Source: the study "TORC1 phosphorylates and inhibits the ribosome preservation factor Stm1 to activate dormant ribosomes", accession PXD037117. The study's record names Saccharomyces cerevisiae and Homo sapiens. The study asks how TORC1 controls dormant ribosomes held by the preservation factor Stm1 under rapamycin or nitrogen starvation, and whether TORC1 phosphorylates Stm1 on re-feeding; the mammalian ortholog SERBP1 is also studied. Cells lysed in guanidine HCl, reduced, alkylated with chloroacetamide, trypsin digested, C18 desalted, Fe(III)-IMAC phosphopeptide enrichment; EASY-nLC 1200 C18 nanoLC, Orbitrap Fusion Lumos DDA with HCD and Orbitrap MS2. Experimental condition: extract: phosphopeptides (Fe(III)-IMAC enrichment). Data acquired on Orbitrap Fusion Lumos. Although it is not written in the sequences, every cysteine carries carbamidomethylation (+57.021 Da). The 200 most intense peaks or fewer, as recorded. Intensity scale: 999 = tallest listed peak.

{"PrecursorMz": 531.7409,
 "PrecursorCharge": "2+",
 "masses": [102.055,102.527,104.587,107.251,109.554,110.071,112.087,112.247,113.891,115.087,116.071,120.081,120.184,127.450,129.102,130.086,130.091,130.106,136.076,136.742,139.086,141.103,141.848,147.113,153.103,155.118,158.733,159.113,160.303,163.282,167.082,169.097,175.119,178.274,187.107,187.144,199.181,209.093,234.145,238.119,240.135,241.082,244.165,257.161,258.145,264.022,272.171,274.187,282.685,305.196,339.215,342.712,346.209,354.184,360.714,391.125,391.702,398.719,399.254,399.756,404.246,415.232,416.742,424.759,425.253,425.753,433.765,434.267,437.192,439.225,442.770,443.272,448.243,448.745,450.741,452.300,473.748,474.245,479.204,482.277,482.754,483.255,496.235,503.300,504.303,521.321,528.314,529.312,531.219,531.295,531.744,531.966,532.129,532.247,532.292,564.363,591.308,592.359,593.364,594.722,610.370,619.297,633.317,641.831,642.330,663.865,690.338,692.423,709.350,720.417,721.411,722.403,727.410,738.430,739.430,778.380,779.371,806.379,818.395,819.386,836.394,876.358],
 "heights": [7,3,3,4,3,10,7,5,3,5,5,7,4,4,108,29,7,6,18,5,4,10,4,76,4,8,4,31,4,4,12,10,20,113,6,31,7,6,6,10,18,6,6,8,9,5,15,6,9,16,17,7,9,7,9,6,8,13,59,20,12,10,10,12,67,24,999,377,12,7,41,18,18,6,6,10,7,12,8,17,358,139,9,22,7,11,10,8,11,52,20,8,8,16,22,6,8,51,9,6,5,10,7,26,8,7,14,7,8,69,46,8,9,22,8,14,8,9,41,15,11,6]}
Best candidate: S[Phospho]LRLS[Phospho]AQK, secure
Theoretical neutral mass: 1061.4672 Da | Explained intensity: 29% | Bonds covered: 5 of 7 | Stretches of unproven order: L4-S5, A6-Q7
Peaks accounted for: 112.087 immonium R-NH3 | 129.102 y1-H2O | 130.086 y1-NH3 | 130.106 y1-H2O 13C | 147.113 y1 | 257.161 y2-H2O | 258.145 y2-NH3 | 339.215 b3-H3PO4 | 342.712 y6-H3PO4^2+ | 346.209 y3 | 391.702 y6^2+ | 399.254 y7-H3PO4^2+ | 399.756 y7-H3PO4^2+ 13C | 415.232 y4-H3PO4 | 437.192 b3 | 439.225 y7-H2O^2+ | 448.243 y7^2+ | 448.745 y7^2+ 13C | 452.300 b4-H3PO4 | 482.754 p-H3PO4^2+ | 483.255 p-H3PO4^2+ 13C | 528.314 y5-H3PO4 | 531.744 p^2+ | 532.247 p^2+ 13C | 619.297 b5-H3PO4 | 690.338 b6-H3PO4 | 818.395 b7-H3PO4 | 819.386 b7-H3PO4 13C